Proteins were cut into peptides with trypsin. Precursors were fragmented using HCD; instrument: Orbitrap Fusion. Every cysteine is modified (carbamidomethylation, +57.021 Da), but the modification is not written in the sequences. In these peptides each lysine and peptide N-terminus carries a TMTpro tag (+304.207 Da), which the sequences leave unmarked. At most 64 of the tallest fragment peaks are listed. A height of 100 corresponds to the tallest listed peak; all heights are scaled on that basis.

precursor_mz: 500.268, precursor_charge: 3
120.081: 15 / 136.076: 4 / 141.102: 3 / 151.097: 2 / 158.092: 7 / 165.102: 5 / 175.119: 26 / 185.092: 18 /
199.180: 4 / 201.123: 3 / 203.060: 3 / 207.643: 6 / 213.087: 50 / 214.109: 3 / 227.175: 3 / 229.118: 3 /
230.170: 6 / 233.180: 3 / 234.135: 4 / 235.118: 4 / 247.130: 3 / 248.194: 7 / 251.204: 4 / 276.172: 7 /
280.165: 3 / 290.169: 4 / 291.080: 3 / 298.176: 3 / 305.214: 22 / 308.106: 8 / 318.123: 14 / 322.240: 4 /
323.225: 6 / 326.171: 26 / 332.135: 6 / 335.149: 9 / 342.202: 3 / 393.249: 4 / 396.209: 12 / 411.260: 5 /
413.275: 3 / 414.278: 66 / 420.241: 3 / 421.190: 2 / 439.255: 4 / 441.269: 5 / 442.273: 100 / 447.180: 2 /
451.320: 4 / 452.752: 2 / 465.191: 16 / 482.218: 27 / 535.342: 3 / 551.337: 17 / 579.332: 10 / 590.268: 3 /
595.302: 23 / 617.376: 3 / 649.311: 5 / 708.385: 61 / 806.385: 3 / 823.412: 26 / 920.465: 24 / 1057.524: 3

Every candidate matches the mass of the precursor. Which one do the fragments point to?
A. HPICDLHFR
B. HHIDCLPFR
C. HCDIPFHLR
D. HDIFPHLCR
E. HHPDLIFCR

Answer: E, HHPDLIFCR. b and y ions matched to peaks: 3 for A, 6 for B, 3 for C, 4 for D and 13 for E.

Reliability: firm
Ion assignments:
175.119	y1
335.149	y2
482.218	y3
595.302	y4
708.385	y5
823.412	y6
920.465	y7
1057.524	y8
442.273	b1
579.332	b2
290.169	b2 2+
396.209	b4 2+
452.752	b5 2+
158.092	y1-NH3
318.123	y2-NH3
465.191	y3-NH3
806.385	y6-NH3
414.278	a1
551.337	a2
185.092	PD-CO internal
199.180	LI-CO internal
201.123	DL-CO internal
213.087	PD internal
227.175	LI internal
229.118	DL internal
235.118	HP internal
308.106	FC internal
326.171	PDL internal
342.202	DLI internal
421.190	IFC internal
439.255	PDLI internal
120.081	imm F
305.214	cleaved tag